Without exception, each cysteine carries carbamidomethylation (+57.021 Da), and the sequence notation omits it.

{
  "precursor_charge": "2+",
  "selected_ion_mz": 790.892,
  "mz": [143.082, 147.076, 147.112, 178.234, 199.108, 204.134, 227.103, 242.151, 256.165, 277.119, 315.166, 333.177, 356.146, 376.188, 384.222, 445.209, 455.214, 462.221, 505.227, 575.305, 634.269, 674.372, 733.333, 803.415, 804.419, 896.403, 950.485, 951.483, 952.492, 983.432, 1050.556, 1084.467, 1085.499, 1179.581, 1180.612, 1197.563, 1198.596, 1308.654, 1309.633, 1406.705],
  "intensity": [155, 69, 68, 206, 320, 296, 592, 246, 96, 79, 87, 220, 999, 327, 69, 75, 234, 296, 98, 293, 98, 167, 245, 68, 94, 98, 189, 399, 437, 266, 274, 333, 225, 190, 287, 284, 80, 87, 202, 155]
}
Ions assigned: 147.11 -> y1 +K; 333.18 -> y3 +GE; 505.23 -> y5 +DG; 634.27 -> y6 +E; 733.33 -> y7 +V; 896.40 -> y8 +Y; 983.43 -> y9 +S; 1084.47 -> y10 +T; 1197.56 -> y11 +L; 143.08 -> b1 +[+43.0058]-V; 256.17 -> b2 +L; 384.22 -> b3 +Q; 315.17 -> y3-18
Peptide candidates:
  [+43.0058]-VLQLTSYVEDGGEK (85%)
  something else (15%)
Mods: carbamylation on the N-terminus; Bond coverage: 11 of 13; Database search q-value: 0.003; Precursor neutral mass: 1579.769 Da

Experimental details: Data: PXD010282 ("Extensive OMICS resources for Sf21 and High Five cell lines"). The study covers Spodoptera frugiperda and Trichoplusia ni. Sample conditions: strain: High Five; material: cells; extract: tryptic peptides, high pH reversed-phase prefractionated; method: MaxQuant Andromeda peak list, HCD FTMS. Protease used: trypsin. The software merged each recognised isotope cluster into one peak at charge 1.